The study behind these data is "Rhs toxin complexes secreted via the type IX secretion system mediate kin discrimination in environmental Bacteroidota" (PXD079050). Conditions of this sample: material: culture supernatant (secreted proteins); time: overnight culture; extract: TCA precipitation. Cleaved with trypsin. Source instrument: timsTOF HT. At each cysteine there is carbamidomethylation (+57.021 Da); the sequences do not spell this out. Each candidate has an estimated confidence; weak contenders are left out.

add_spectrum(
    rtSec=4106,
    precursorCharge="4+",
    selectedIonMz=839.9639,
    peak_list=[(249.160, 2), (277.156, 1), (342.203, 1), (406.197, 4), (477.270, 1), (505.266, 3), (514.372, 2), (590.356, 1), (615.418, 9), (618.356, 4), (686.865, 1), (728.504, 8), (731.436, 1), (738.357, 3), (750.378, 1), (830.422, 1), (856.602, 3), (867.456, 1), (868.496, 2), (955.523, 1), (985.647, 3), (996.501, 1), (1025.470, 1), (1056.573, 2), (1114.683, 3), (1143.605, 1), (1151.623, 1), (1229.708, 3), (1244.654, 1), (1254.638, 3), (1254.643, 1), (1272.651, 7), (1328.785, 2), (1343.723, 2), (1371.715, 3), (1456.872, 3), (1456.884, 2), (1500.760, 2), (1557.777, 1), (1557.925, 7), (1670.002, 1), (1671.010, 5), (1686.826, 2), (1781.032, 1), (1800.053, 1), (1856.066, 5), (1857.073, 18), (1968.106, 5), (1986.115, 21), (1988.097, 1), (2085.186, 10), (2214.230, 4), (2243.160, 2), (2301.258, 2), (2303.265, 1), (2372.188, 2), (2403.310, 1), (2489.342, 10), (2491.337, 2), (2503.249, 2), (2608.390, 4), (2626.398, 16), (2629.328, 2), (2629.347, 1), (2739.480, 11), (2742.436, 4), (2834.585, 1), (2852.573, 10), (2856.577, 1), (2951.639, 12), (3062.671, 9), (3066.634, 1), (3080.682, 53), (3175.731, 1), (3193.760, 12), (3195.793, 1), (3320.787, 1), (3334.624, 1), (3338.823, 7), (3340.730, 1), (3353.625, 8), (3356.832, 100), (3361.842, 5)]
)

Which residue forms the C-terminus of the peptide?
Residue: arginine (R).

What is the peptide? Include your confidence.
YIEVLLHSTSEVEGELTKVDEEKITLLLR
Posterior probability: 0.99

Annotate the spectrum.
- a_2, 249.160
- b_2, 277.156
- internal IEV, 342.203
- b_3, 406.197
- a_4, 477.270
- b_4, 505.266
- y_4, 514.372
- a_5, 590.356
- y_5, 615.418
- b_5, 618.356
- y_6, 728.504
- b_6, 731.436
- y_7, 856.602
- b_7, 868.496
- b_8, 955.523
- y_8, 985.647
- b_9, 1056.573
- y_9, 1114.683
- b_10, 1143.605
- y_10, 1229.708
- a_11, 1244.654
- b_11-H2O, 1254.638
- b_11, 1272.651
- y_11, 1328.785
- a_12, 1343.723
- b_12, 1371.715
- y_12, 1456.872
- b_13, 1500.760
- b_14, 1557.777
- y_13, 1557.925
- y_14, 1671.010
- b_15, 1686.826
- y_15, 1800.053
- y_16, 1857.073
- y_17-H2O, 1968.106
- y_17, 1986.115
- y_18, 2085.186
- y_19, 2214.230
- b_20, 2243.160
- y_20, 2301.258
- b_21, 2372.188
- y_22, 2489.342
- y_23-H2O, 2608.390
- y_23, 2626.398
- b_23, 2629.328
- y_24, 2739.480
- b_24, 2742.436
- y_25, 2852.573
- y_26, 2951.639
- y_27-H2O, 3062.671
- y_27, 3080.682
- y_28-H2O, 3175.731
- y_28, 3193.760
- precursor, 3356.832

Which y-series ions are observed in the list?
y4, y5, y6, y7, y8, y9, y10, y11, y12, y13, y14, y15, y16, y17, y18, y19, y20, y22, y23, y24, y25, y26, y27 and y28.

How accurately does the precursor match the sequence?
The deviation from the calculated m/z of 839.9604 is +4.1 ppm.

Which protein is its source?
Ribosome maturation factor RimP (rimP, A0A3M7LED1), residues 93 to 121.

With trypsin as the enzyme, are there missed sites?
2: after K18 and K23.